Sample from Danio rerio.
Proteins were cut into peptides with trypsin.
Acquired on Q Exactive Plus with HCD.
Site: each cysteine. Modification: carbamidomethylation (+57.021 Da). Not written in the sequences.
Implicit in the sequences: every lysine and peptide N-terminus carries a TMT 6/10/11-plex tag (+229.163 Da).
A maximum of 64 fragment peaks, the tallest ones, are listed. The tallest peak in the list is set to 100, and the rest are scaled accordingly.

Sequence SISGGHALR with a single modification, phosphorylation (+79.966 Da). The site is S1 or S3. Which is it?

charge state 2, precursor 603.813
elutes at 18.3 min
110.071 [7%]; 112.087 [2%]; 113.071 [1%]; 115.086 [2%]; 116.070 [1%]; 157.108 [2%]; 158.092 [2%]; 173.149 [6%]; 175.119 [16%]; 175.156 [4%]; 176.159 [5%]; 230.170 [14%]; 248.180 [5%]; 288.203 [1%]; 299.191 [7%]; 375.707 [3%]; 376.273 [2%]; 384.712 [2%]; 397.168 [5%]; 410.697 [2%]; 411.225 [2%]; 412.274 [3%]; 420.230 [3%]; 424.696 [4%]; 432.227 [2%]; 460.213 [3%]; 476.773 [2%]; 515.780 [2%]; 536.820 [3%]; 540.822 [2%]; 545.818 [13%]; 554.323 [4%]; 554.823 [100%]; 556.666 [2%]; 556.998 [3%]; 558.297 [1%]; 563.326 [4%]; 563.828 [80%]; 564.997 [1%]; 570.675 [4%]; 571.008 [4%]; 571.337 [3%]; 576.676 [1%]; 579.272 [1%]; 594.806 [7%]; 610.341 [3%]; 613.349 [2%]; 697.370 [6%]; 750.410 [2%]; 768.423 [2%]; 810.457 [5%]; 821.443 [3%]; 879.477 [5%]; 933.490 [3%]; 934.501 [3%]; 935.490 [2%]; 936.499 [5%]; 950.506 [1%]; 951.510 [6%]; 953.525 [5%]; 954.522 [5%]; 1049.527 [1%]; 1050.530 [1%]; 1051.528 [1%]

The peptide is S(ph)ISGGHALR; the site is S1. b1 at 397.168, y7 at 697.370 and y8 at 810.457: consistent with S1, not with S3.

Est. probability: 0.99
Ions assigned: 110.071 Imm-H, 112.087 Imm-R-NH3, 157.108 y1-H2O, 158.092 y1-NH3, 175.119 y1, 230.170 intact tag, 288.203 y2, 375.707 b6-H3PO4^2, 397.168 b1, 411.225 b7-H3PO4^2, 412.274 b2-H3PO4, 424.696 b6^2, 460.213 b7^2, 554.823 precursor-H3PO4^2, 579.272 b3-H2O, 594.806 precursor-H2O^2, 610.341 y6, 613.349 b5-H3PO4, 697.370 y7, 750.410 b6-H3PO4, 810.457 y8, 821.443 b7-H3PO4